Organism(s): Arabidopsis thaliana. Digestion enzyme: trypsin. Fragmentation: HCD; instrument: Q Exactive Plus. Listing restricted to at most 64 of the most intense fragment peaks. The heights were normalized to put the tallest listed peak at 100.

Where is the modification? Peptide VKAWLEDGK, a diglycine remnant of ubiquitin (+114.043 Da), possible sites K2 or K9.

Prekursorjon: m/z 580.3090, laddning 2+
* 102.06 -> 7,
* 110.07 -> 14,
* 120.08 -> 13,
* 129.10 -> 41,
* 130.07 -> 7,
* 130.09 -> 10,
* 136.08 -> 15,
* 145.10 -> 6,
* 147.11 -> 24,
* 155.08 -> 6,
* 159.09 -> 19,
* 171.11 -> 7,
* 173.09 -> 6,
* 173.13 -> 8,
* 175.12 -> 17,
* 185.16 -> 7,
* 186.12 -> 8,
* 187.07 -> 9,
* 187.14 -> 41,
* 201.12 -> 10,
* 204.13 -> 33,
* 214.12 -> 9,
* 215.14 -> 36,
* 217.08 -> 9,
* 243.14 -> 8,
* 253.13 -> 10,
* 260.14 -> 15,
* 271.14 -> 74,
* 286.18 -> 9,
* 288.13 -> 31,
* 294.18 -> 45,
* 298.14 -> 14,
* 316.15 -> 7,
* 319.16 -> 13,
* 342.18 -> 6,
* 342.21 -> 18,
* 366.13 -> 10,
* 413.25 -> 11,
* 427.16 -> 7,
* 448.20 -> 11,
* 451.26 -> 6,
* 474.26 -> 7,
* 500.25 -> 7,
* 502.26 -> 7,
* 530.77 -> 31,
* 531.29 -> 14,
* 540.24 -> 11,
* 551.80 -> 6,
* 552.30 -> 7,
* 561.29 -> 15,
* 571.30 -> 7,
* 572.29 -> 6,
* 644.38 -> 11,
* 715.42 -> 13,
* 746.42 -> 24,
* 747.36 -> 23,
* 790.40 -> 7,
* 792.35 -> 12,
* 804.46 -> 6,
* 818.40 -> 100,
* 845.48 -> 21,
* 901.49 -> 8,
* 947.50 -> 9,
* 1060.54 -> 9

It is K2, and not K9, that fits y1 at 147.11, y2 at 204.13 and y7 at 818.40. The site is K2, that is, VK(+114.04)AWLEDGK.

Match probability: 99%
Identified fragments:
- 147.11: y1
- 204.13: y2
- 319.16: y3
- 448.20: y4
- 561.29: y5
- 818.40: y7
- 1060.54: y8
- 530.77: y8(2+)
- 342.21: b2
- 413.25: b3
- 129.10: y1-H2O
- 130.09: y1-NH3
- 186.12: y2-H2O
- 571.30: prec-H2O(2+)
- 500.25: int(AWLE)
- 102.06: immonium E
- 159.09: immonium W